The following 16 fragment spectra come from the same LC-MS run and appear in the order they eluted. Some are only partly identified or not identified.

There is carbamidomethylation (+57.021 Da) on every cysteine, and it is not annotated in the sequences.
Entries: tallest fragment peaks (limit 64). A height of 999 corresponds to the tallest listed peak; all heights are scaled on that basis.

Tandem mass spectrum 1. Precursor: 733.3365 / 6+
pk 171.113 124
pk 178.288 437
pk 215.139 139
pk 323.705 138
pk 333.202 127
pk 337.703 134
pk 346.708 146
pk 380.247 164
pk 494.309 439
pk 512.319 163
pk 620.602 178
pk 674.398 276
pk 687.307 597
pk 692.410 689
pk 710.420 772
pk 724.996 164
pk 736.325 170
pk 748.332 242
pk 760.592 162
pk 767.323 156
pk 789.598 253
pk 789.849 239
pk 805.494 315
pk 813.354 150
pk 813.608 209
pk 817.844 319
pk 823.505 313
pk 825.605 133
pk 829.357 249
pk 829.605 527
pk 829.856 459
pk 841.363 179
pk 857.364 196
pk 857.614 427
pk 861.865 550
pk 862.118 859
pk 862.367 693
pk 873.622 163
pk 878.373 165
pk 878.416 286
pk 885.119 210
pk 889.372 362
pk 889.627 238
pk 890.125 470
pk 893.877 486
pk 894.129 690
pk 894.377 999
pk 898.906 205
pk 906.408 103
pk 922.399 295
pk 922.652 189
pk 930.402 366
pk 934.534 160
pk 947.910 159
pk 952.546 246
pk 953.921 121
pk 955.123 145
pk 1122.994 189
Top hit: EIRIPTLEECDVCHGSGAKPGTQPQTCPTCHGSGQVQM[Oxidation]R, probability 90%
What each peak is: 215.14 = a2+; 346.71 = b6-H2O++; 494.31 = b4-H2O+; 512.32 = b4+; 620.60 = y16+++; 687.31 = y12++; 692.41 = b6-H2O+; 710.42 = b6+; 748.33 = y20+++; 767.32 = y13++; 805.49 = b7-H2O+; 817.84 = y14++; 823.51 = b7+; 878.42 = y8+; 930.40 = y16++; 934.53 = b8-H2O+; 952.55 = b8+

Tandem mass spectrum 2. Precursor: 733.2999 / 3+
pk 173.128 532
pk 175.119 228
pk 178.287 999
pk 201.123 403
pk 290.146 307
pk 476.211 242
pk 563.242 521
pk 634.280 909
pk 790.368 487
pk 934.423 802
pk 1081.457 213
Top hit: TVMSEM[Oxidation]GYAMM[Oxidation]GSGVASGEDR, probability 35%; alternatively TVMSEMGYAM[Oxidation]M[Oxidation]GSGVASGEDR, probability 30%; alternatively TVM[Oxidation]SEMGYAMM[Oxidation]GSGVASGEDR, probability 20%
What each peak is for the first candidate: 173.13 = a2+; 175.12 = y1+; 201.12 = b2+; 290.15 = y2+; 476.21 = y4+; 563.24 = y5+; 634.28 = y6+; 790.37 = y8+; 934.42 = y10+; 1081.46 = y11+

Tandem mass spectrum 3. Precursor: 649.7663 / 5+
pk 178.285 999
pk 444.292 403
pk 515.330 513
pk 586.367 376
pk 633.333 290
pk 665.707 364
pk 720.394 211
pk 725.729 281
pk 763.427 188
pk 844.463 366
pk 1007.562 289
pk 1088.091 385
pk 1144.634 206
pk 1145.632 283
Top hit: KIPAHM[Oxidation]IIIASHRPDITTYLLGSNAAAVVR, probability 60%
What each peak is: 444.29 = y4+; 515.33 = y5+; 586.37 = y6+; 725.73 = b19+++; 763.43 = b20+++; 844.46 = y9+; 1088.09 = b19++; 1144.63 = b20++

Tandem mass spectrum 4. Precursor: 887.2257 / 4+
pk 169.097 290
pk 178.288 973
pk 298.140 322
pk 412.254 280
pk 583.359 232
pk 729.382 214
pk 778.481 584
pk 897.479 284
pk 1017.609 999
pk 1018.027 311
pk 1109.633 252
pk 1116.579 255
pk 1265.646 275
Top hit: KRPEQPALATFAM[Oxidation]PDVPPAPTPAEPAAPVVAPAPK, probability 60%
What each peak is: 169.10 = int(PA); 298.14 = int(PAE); 412.25 = y4+; 729.38 = b13++; 778.48 = y8+; 1017.61 = y11+; 1116.58 = b21++

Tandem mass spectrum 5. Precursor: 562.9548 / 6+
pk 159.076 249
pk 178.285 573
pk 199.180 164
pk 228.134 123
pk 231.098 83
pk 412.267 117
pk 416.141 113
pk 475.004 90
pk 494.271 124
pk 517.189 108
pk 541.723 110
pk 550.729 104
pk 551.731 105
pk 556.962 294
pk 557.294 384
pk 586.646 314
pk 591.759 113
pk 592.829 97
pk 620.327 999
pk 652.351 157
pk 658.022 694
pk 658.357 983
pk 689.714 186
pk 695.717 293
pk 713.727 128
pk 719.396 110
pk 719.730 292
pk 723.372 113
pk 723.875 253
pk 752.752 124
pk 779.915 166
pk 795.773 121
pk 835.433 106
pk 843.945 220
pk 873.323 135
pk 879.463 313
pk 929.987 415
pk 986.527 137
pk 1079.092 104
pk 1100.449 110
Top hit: DANDTGSTEVQVALLTAQINHLQGHFAEHKK, probability 90%
What each peak is: 159.08 = a2+; 228.13 = int(VQ); 231.10 = int(TE); 412.27 = y3+; 416.14 = b4+; 517.19 = b5+; 586.65 = y15+++; 620.33 = y16+++; 658.02 = y17+++; 658.36 = y17+++ 13C; 695.72 = y18+++; 719.40 = y19+++; 723.37 = y12++; 779.92 = y13++; 835.43 = y14-NH3++; 843.95 = y14++; 873.32 = b9-H2O+; 879.46 = y15++; 929.99 = y16++; 986.53 = y17++; 1100.45 = b11-H2O+

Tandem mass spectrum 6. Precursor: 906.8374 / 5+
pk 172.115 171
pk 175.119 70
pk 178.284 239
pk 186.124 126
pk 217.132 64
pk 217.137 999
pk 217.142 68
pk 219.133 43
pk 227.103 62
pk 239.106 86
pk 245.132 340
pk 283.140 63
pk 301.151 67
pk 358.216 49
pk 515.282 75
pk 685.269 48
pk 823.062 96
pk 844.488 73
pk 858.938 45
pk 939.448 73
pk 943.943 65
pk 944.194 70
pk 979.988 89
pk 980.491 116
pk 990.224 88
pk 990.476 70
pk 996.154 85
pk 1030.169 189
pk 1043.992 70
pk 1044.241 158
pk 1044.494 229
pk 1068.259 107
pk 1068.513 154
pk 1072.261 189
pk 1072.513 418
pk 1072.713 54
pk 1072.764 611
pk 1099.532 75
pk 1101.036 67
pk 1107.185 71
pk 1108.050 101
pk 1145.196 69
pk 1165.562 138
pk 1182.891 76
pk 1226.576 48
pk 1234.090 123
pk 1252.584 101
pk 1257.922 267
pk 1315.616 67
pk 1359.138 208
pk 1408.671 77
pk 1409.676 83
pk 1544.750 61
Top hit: MILTDGKPEIDDDTGLVSYHDQQGNAMQINRDDVSQIIER, probability 90%
What each peak is: 175.12 = y1+; 186.12 = int(GK); 217.14 = a2+; 227.10 = int(PE); 245.13 = b2+; 301.15 = int(DGK); 358.22 = b3+; 685.27 = int(PEIDDD); 823.06 = y21+++; 844.49 = y7+; 858.94 = y14++; 939.45 = y24+++; 979.99 = y17++; 980.49 = y17++ 13C; 996.15 = y26+++; 1099.53 = y19-NH3++; 1108.05 = y19++; 1165.56 = y20++; 1234.09 = y21++; 1257.92 = y33+++; 1315.62 = y22++; 1359.14 = y23++; 1408.67 = y24++; 1409.68 = b38+++

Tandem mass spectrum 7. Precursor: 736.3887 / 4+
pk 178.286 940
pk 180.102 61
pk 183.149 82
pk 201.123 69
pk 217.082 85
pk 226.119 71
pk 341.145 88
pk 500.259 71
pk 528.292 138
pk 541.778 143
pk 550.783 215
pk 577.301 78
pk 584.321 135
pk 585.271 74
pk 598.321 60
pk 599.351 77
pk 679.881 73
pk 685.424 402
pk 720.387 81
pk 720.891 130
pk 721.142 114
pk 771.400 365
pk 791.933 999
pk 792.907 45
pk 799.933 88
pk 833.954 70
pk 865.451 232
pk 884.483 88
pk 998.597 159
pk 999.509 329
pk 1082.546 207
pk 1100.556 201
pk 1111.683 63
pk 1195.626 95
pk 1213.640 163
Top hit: ERLSLGDLDTLM[Oxidation]PQDMINAKPISAAVK, probability 70%; alternatively ERLSLGDLDTLMPQDM[Oxidation]INAKPISAAVK, probability 20%
What each peak is for the first candidate: 201.12 = int(LS); 217.08 = int(DT); 226.12 = int(PQ); 341.15 = int(PQD); 500.26 = b9++; 528.29 = y15+++; 541.78 = b10-H2O++; 550.78 = b10++; 577.30 = y16+++; 585.27 = int(PQDMI); 598.32 = b11-H2O++; 599.35 = b5+; 685.42 = y7+; 720.39 = precursor-CH4SO++++; 771.40 = b7+; 791.93 = y15++; 865.45 = y16++; 884.48 = b8+; 998.60 = y10+; 999.51 = b9+; 1082.55 = b10-H2O+; 1100.56 = b10+; 1111.68 = y11+; 1195.63 = b11-H2O+; 1213.64 = b11+

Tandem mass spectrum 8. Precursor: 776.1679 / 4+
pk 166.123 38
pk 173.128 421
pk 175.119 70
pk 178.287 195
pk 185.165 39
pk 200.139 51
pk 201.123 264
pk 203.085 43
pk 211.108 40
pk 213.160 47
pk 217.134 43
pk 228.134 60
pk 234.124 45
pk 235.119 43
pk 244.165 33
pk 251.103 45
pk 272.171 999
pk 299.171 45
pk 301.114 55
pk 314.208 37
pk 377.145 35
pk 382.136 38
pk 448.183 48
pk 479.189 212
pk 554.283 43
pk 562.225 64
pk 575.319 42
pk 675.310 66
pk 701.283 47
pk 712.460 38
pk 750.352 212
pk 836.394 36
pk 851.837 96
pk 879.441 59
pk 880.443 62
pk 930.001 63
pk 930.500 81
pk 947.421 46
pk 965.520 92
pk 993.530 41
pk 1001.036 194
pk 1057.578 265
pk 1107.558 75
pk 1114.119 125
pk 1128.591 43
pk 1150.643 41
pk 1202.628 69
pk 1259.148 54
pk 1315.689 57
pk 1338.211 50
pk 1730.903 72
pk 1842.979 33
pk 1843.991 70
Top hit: TVINFDNAIIAAGSRPIQLPFIPHEDPR, probability 90%
What each peak is: 173.13 = a2+; 175.12 = y1+; 185.17 = int(VI-CO); 200.14 = int(IN-CO); 201.12 = b2+; 213.16 = int(VI); 228.13 = int(IN); 235.12 = int(PH); 272.17 = y2+; 299.17 = int(NAI); 301.11 = int(DNA); 314.21 = b3+; 377.15 = int(NFD); 382.14 = int(HED); 448.18 = int(FDNA); 479.19 = int(PHED); 554.28 = y9++; 575.32 = b5+; 750.35 = y6+; 930.00 = y16++; 930.50 = y16++ 13C; 965.52 = y17++; 1001.04 = y18++; 1057.58 = y19++; 1107.56 = y9+; 1114.12 = y20++; 1202.63 = y10-H2O+

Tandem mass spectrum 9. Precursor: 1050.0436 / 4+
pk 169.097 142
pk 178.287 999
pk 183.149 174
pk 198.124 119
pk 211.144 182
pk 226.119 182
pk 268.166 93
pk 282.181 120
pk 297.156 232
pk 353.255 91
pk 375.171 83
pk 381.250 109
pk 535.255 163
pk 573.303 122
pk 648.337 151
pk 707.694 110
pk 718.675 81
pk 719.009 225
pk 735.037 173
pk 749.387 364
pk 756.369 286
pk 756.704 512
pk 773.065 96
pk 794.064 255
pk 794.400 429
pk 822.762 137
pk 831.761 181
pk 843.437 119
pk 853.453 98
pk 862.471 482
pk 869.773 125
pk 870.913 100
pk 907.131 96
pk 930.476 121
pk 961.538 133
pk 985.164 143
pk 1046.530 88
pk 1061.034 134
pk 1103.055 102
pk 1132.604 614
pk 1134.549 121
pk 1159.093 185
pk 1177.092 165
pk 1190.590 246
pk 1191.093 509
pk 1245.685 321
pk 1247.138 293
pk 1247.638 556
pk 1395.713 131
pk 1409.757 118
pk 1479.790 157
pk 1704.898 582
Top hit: LPAVNNIYELREPIAECHM[Oxidation]LLPQAYLGNVITLCVEK, probability 90%
What each peak is: 169.10 = int(PA); 183.15 = a2+; 198.12 = int(PQ-CO); 211.14 = b2+; 226.12 = int(PQ); 268.17 = int(PAV); 282.18 = b3+; 297.16 = int(PQA); 353.26 = a4+; 375.17 = int(TLC); 381.25 = b4+; 535.26 = y4+; 573.30 = int(PQAYL); 648.34 = y5+; 749.39 = y6+; 756.37 = b19+++; 756.70 = b19+++ 13C; 794.06 = b20+++; 794.40 = b20+++ 13C; 831.76 = b21+++; 862.47 = y7+; 930.48 = b24+++; 961.54 = y8+; 1132.60 = y10+; 1190.59 = b20++; 1191.09 = b20++ 13C; 1245.69 = y11+; 1247.14 = b21++; 1247.64 = b21++ 13C; 1479.79 = y13+; 1704.90 = y15+

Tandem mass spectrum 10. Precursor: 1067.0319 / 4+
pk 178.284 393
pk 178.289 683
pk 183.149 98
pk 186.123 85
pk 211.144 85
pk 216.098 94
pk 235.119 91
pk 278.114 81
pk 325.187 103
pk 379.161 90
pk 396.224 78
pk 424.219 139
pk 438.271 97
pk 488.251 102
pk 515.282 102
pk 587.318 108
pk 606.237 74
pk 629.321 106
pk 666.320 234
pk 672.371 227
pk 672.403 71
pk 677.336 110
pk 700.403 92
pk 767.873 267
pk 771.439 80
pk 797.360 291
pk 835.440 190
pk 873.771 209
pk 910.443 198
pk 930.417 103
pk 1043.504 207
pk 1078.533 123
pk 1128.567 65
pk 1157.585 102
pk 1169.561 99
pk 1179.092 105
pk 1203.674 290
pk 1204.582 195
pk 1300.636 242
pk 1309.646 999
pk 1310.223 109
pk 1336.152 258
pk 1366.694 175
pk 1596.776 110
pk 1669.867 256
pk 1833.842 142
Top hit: EMCGKPVQIITNYLPLANYLIDQEHDSVIIMGGQYNK, probability 90%
What each peak is: 183.15 = int(LP-CO); 186.12 = int(GK); 211.14 = int(LP); 216.10 = int(TN); 278.11 = int(NY); 325.19 = int(PVQ); 379.16 = int(TNY); 396.22 = int(PLAN); 424.22 = y3+; 438.27 = int(PVQI); 488.25 = int(NYLP); 606.24 = b5+; 629.32 = b11++; 666.32 = y6+; 672.37 = int(PLANYL); 677.34 = b12-H2O++; 767.87 = b13++; 797.36 = y7+; 910.44 = y8+; 930.42 = b8+; 1043.50 = b9+; 1204.58 = y21++; 1300.64 = y23-H2O++; 1309.65 = y23++; 1833.84 = y16+

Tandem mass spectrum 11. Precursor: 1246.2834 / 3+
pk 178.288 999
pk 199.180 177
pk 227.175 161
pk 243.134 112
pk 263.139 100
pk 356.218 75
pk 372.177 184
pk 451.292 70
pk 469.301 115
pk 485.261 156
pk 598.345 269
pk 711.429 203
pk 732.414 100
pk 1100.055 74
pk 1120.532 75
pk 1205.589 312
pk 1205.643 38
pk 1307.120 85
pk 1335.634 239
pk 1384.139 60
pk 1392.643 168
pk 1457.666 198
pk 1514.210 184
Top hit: LIIEELLEDGSDPDALYTIEHHLSADDLETLEK, probability 90%
What each peak is: 199.18 = a2+; 227.18 = b2+; 243.13 = int(IE); 356.22 = int(IIE); 372.18 = int(IEE); 451.29 = b4-H2O+; 469.30 = b4+; 485.26 = int(IIEE); 598.35 = b5+; 711.43 = b6+; 732.41 = y6+; 1120.53 = y10+; 1205.59 = y21++; 1384.14 = y25-NH3++; 1392.64 = y25++

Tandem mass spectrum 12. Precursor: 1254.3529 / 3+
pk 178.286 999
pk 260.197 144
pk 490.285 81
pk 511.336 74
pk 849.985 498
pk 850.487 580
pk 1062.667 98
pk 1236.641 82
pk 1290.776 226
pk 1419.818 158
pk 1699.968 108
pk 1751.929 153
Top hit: GIAIRPEVLLLDEPCSALDPISTGRIEELITELK, probability 60%
What each peak is: 260.20 = y2+; 490.29 = y4+; 511.34 = b5+; 849.99 = y15++; 850.49 = y15++ 13C; 1062.67 = b10+; 1290.78 = b12+; 1419.82 = b13+; 1751.93 = y31-NH3++

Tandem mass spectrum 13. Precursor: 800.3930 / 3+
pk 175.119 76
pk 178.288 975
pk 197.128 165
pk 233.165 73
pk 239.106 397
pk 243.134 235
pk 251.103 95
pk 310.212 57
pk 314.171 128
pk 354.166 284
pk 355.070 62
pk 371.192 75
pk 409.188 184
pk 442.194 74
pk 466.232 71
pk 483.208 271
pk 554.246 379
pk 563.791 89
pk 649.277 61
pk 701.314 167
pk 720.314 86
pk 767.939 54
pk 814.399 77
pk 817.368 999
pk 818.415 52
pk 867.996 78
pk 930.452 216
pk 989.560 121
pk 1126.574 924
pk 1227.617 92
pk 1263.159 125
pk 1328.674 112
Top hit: [Gln->pyro-Glu]-QELEAFIEQTTPVLPASEEER, probability 99%
What each peak is: 175.12 = y1+; 197.13 = int(PV); 243.13 = int(EL); 310.21 = int(PVL); 314.17 = int(LEA); 354.17 = b3+; 371.19 = int(IEQ); 409.19 = y7++; 483.21 = b4+; 554.25 = b5+; 563.79 = y10++; 649.28 = y5+; 701.31 = b6+; 720.31 = y6+; 814.40 = b7+; 817.37 = y7+; 930.45 = y8+; 1126.57 = y10+; 1227.62 = y11+; 1328.67 = y12+

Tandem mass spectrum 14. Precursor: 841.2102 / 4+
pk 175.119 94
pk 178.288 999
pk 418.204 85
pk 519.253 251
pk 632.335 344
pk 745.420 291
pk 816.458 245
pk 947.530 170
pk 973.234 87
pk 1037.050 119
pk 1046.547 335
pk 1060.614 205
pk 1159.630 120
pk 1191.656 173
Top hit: VGTLPSHLAALMQTNINVQTLLTEAILTENR, probability 90%
What each peak is: 175.12 = y1+; 418.20 = y3+; 519.25 = y4+; 632.34 = y5+; 745.42 = y6+; 816.46 = y7+; 947.53 = b10+; 1037.05 = b20-NH3++; 1046.55 = y9+; 1060.61 = b11+; 1159.63 = y10+; 1191.66 = b12+

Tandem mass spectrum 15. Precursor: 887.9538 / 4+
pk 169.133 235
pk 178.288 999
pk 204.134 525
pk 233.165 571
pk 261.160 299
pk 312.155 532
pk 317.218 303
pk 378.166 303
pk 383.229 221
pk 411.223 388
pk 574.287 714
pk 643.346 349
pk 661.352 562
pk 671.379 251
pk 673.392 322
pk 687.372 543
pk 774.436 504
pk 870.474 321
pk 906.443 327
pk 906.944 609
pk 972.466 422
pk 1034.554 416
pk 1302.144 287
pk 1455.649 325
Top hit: FIPVDVYIPGCPPRPEAYMQALM[Oxidation]LLQESIGK, probability 55%
What each peak is: 204.13 = y2+; 233.17 = a2+; 261.16 = b2+; 312.16 = int(PVD); 317.22 = y3+; 378.17 = int(DVY); 411.22 = int(PVDV); 574.29 = int(PVDVY); 643.35 = y6-H2O+; 661.35 = y6+; 671.38 = b6+; 687.37 = int(PVDVYI); 774.44 = y7+; 1034.55 = y9+

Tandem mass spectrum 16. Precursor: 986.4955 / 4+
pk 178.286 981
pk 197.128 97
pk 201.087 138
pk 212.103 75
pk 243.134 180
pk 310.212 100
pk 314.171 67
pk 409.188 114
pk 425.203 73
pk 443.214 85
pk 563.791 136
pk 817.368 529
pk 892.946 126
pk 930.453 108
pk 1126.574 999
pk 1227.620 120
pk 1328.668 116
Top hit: EALEACSVDLVALRQELEAFIEQTTPVLPASEEER, probability 90%
What each peak is: 197.13 = int(PV); 201.09 = b2+; 243.13 = int(LE); 310.21 = int(PVL); 314.17 = b3+; 409.19 = y7++; 425.20 = b4-H2O+; 443.21 = b4+; 563.79 = y10++; 817.37 = y7+; 892.95 = b16++; 930.45 = y8+; 1126.57 = y10+; 1227.62 = y11+; 1328.67 = y12+

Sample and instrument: The sample comes from Escherichia coli. Conditions of this sample: run type: fraction series; strain: K12; material: affinity pull-down eluate from cell lysate; genotype: SPA-tagged nusG; treatment: anti-FLAG pull-down, bait NusG; extract: sulfo-SDA crosslinked tryptic peptides, peptide size exclusion fraction; fraction: SEC fraction 05. The proteins were cleaved with trypsin. Spectra from Orbitrap Fusion Lumos.